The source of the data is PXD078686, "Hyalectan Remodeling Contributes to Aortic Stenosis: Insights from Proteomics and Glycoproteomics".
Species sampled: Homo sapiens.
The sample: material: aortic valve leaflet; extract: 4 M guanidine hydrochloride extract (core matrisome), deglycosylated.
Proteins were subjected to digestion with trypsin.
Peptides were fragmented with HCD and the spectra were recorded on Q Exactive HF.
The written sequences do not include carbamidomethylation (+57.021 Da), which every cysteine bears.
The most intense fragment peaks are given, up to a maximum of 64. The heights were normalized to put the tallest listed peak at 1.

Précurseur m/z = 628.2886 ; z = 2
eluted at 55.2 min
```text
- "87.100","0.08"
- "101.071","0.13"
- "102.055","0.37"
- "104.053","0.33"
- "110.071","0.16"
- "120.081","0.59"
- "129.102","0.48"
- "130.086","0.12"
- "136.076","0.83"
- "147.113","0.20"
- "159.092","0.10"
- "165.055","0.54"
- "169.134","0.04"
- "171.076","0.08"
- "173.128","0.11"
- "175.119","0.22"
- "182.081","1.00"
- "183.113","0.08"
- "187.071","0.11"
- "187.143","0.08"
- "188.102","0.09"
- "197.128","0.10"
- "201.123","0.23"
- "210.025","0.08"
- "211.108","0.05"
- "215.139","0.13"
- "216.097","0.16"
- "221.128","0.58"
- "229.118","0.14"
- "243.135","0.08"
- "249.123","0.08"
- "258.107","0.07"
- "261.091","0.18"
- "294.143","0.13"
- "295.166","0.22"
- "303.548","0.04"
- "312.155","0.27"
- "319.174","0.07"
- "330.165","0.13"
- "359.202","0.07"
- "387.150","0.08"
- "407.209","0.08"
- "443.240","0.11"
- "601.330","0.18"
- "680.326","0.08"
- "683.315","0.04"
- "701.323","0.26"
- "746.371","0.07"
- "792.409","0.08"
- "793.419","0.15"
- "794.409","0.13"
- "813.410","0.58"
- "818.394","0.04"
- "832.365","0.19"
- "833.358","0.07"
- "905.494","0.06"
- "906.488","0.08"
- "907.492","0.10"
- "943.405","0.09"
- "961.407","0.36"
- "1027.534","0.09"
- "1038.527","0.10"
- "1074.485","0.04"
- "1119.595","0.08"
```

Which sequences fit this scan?
KWQEEMELY
Probability: 99%
Other candidates: n/a

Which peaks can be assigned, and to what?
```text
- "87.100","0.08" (none)
- "101.071","0.13" (imm Q)
- "102.055","0.37" (imm E)
- "104.053","0.33" (imm M)
- "110.071","0.16" (none)
- "120.081","0.59" (none)
- "129.102","0.48" (none)
- "130.086","0.12" (none)
- "136.076","0.83" (imm Y)
- "147.113","0.20" (none)
- "159.092","0.10" (imm W)
- "165.055","0.54" (none)
- "169.134","0.04" (none)
- "171.076","0.08" (none)
- "173.128","0.11" (none)
- "175.119","0.22" (none)
- "182.081","1.00" (y1)
- "183.113","0.08" (none)
- "187.071","0.11" (none)
- "187.143","0.08" (none)
- "188.102","0.09" (none)
- "197.128","0.10" (none)
- "201.123","0.23" (none)
- "210.025","0.08" (none)
- "211.108","0.05" (none)
- "215.139","0.13" (none)
- "216.097","0.16" (none)
- "221.128","0.58" (none)
- "229.118","0.14" (none)
- "243.135","0.08" (none)
- "249.123","0.08" (none)
- "258.107","0.07" (none)
- "261.091","0.18" (none)
- "294.143","0.13" (none)
- "295.166","0.22" (y2)
- "303.548","0.04" (none)
- "312.155","0.27" (none)
- "319.174","0.07" (none)
- "330.165","0.13" (none)
- "359.202","0.07" (none)
- "387.150","0.08" (int QEE)
- "407.209","0.08" (none)
- "443.240","0.11" (b3)
- "601.330","0.18" (none)
- "680.326","0.08" (none)
- "683.315","0.04" (b5-H2O)
- "701.323","0.26" (b5)
- "746.371","0.07" (none)
- "792.409","0.08" (none)
- "793.419","0.15" (none)
- "794.409","0.13" (none)
- "813.410","0.58" (none)
- "818.394","0.04" (none)
- "832.365","0.19" (b6)
- "833.358","0.07" (none)
- "905.494","0.06" (none)
- "906.488","0.08" (none)
- "907.492","0.10" (none)
- "943.405","0.09" (b7-H2O)
- "961.407","0.36" (b7)
- "1027.534","0.09" (none)
- "1038.527","0.10" (none)
- "1074.485","0.04" (b8)
- "1119.595","0.08" (none)
```

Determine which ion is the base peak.
The signal at m/z 182.081 corresponds to y1, namely the last residue (Y), charge 1+.

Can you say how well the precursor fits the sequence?
The m/z should be 628.2868 in theory, so the error is +2.8 ppm.